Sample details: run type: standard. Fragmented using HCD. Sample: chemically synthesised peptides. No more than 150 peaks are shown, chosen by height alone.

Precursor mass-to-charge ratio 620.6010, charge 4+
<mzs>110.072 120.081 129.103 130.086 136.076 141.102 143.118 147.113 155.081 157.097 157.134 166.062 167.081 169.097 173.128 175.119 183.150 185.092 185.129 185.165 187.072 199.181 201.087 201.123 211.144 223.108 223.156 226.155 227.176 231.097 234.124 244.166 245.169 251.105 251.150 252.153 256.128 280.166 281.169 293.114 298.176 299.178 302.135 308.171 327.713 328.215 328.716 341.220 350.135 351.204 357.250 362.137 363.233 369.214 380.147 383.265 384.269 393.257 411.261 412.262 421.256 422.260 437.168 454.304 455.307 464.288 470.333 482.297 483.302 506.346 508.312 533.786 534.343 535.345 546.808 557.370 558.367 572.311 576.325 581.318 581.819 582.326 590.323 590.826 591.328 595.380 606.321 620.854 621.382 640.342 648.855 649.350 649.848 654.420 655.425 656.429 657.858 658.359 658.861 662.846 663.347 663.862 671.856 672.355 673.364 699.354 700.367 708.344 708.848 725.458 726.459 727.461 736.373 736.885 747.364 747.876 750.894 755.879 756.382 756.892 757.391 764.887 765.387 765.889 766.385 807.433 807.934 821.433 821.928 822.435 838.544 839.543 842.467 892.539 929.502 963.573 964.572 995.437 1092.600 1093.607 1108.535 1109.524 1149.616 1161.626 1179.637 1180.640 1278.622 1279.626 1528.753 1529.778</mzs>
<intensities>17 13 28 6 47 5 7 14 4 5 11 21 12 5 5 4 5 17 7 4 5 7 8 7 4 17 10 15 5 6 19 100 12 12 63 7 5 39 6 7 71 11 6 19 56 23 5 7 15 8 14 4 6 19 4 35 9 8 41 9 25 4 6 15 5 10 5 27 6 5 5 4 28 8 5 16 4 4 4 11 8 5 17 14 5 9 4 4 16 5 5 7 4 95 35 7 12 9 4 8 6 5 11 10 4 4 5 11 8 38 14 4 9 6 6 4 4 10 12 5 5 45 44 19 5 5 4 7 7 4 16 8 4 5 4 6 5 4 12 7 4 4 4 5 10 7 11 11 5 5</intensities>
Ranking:
1) IHGLLKTEAESYEGLLAPSLIPK, probability 0.99
Modified residues: none | Formula: C114H187N27O34 | Share of listed intensity explained: 74% | Backbone bonds with an ion: 19 of 22 | Order taken from the database: I1-H2, K6-E8
What each peak is: 110.072 [imm. H]; 129.103 [y1-H2O]; 130.086 [y1-NH3]; 136.076 [imm. Y]; 141.102 [internal-AP-CO]; 147.113 [y1]; 157.097 [internal-PS-CO]; 157.134 [internal-LA-CO]; 167.081 [internal-PS-H2O]; 169.097 [internal-AP]; 173.128 [internal-SL-CO]; 183.150 [internal-IP-CO]; 185.092 [internal-PS]; 185.129 [internal-LA]; 187.072 [internal-EG]; 199.181 [internal-LL-CO]; 201.087 [internal-EA]; 201.123 [internal-SL]; 211.144 [internal-IP]; 223.108 [internal-SY-CO]; 223.156 [a2]; 226.155 [y2-H2O]; 227.176 [internal-LL]; 231.097 [internal-TE]; 244.166 [y2]; 245.169 [y2 iso1]; 251.105 [internal-SY]; 251.150 [b2]; 252.153 [b2 iso1]; 256.128 [internal-APS]; 293.114 [internal-YE]; 298.176 [b8+++]; 302.135 [internal-TEA]; 308.171 [b3]; 327.713 [y6++]; 328.215 [y6++ iso1]; 328.716 [y6++ iso2]; 350.135 [internal-YEG]; 357.250 [y3]; 362.137 [internal-ESY-H2O]; 363.233 [y7++]; 369.214 [internal-LAPS]; 380.147 [internal-ESY]; 411.261 [y8-NH3++]; 421.256 [b4]; 422.260 [b4 iso1]; 437.168 [internal-SYEG]; 470.333 [y4]; 506.346 [a5]; 508.312 [internal-PSLIP]; 534.343 [b5]; 535.345 [b5 iso1]; 546.808 [b10++]; 557.370 [y5]; 581.318 [b11-H2O++]; 581.819 [b11-H2O++ iso1]; 582.326 [b11-H2O++ iso2]; 590.323 [b11++]; 590.826 [b11++ iso1]; 591.328 [b11++ iso2]; 649.350 [y18+++]; 654.420 [y6]; 655.425 [y6 iso1]; 656.429 [y6 iso2]; 662.846 [b12-H2O++]; 663.347 [b12-H2O++ iso1]; 671.856 [b12++]; 672.355 [b12++ iso1]; 725.458 [y7]; 726.459 [y7 iso1]; 727.461 [y7 iso2]; 736.373 [b13++]; 755.879 [b14-H2O++]; 756.382 [b14-NH3++]; 764.887 [b14++]; 765.387 [b14++ iso1]; 765.889 [b14++ iso2]; 766.385 [b14++ iso3]; 821.433 [b15++]; 821.928 [b15++ iso1]; 822.435 [b15++ iso2]; 838.544 [y8]; 839.543 [y8 iso1]; 963.573 [b9]; 964.572 [b9 iso1]; 1092.600 [b10]; 1093.607 [b10 iso1]; 1161.626 [b11-H2O]; 1179.637 [b11]; 1180.640 [b11 iso1]; 1528.753 [b14]